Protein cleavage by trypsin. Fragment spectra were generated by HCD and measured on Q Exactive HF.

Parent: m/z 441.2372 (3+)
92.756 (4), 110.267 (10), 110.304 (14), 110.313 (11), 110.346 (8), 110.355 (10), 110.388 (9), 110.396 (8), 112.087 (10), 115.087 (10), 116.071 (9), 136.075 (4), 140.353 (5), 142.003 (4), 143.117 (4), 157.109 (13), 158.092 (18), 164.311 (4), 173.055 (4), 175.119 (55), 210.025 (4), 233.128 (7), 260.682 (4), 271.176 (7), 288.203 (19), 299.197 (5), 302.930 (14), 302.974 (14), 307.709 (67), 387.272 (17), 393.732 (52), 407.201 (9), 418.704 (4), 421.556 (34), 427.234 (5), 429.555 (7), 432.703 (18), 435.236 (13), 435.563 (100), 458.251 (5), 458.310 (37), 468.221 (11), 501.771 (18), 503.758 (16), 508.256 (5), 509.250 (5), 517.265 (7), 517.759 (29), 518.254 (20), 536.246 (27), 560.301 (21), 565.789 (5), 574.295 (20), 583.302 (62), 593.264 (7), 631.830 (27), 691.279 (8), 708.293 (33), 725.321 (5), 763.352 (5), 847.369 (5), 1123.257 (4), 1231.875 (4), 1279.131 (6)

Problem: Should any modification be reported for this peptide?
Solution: None to report.

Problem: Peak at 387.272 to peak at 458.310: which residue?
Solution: Taking the difference yields 71.038, in agreement with alanine (A), residue mass 71.037.

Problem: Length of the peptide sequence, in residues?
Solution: It contains 11 residues.

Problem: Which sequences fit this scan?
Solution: RYSEGDRAVLR
Confidence: confident
Other possibilities: none found

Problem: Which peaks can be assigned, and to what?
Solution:
112.087	Imm-R-NH3
136.075	Imm-Y
157.109	y1-H2O
158.092	y1-NH3
173.055	internal GD
175.119	y1
271.176	y2-NH3
288.203	y2
299.197	y5-NH3++
307.709	y5++
387.272	y3
393.732	y7++
407.201	b3
432.703	b7++
435.236	parent-H2O+++
435.563	parent-NH3+++
458.251	y8++
458.310	y4
468.221	b8++
501.771	y9++
517.759	b9++
536.246	b4
565.789	b10-NH3++
574.295	b10++
583.302	y10++
593.264	b5
708.293	b6
847.369	b7-NH3

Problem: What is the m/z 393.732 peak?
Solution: Peak m/z 393.732 -> y7++: the last 7 residues (GDRAVLR), charge 2+.